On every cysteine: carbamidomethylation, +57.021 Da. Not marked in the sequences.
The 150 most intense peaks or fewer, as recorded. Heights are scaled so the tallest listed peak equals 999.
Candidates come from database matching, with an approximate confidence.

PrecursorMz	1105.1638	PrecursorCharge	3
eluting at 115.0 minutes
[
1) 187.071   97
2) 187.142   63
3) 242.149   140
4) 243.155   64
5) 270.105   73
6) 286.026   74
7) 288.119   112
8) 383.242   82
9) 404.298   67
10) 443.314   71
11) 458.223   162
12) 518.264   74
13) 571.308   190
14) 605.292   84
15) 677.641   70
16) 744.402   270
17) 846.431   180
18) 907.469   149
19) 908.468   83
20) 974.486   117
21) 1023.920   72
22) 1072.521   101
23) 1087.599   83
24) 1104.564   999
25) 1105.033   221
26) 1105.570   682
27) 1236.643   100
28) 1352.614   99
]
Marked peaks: y3 +HVK (383.242) | y6 +PTY (744.402) | y7 +Y (907.469) | y10 +SEI (1236.643) | b2 +GE (187.071) | b3 +T (288.119) | b3-H2O (270.105) | y7+i (908.468)
Peptide candidates:
#1 GETIQNIDDWELSEMNSDSEIYPTYHVK | weak, 60%
Measured neutral mass: 3312.470 Da

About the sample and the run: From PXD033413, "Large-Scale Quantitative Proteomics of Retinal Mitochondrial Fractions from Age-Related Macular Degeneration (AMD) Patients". The specimen is from Homo sapiens. The sample: material: retinal pigment epithelium, organelle-enriched fraction; clinical group: early AMD (Minnesota Grading System stage 2). The proteins underwent trypsin digestion. Spectrometer: Orbitrap Fusion Lumos.